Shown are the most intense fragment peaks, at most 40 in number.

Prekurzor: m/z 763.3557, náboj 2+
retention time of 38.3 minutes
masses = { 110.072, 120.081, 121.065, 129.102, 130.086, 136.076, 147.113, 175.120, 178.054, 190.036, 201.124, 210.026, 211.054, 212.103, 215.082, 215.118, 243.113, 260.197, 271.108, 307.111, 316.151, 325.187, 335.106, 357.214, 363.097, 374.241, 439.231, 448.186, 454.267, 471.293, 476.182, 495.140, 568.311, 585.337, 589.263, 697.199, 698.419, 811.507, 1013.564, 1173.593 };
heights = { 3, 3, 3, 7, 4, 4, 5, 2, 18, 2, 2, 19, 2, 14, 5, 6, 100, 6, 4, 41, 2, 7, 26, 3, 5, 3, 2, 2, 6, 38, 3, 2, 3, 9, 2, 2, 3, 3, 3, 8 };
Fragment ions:
147.113 y(1) +K
260.197 y(2) +L
374.241 y(3) +N
471.293 y(4) +P
585.337 y(5) +N
698.419 y(6) +L
811.507 y(7) +L
1013.564 y(9) +SD
1173.593 y(10) +C[+57.0215]
129.102 y(1)-18
130.086 y(1)-17
357.214 y(3)-17
454.267 y(4)-17
568.311 y(5)-17
335.106 b(2)-18
495.140 b(3)-18
697.199 b(5)-18
316.151 SDL internal
325.187 LNP internal
363.097 C[+57.0215]SD internal
439.231 LNPN internal
476.182 C[+57.0215]SDL internal
136.076 imm. Y
Likeliest peptide: [+42.0106]-M[+15.9949]YC[+57.0215]SDLLNPNLK
Certainty: 99%
Mods: acetylation on the N-terminus, oxidation on M1 and carbamidomethylation on C3; Calculated mass: 1524.6953 Da; Precursor mass error: +1.0 ppm; Intensity explained: 40%; Organism: Homo sapiens; Measured neutral mass: 1524.697 Da; Stretches of unproven order: M1-Y2, S4-D5

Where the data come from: organism=Homo sapiens. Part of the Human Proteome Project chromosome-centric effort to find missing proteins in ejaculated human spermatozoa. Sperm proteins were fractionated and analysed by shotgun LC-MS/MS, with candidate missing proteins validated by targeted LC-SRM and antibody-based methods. The sample: material: ejaculated spermatozoa. The digest was prepared with trypsin. Fragment ions were generated by HCD.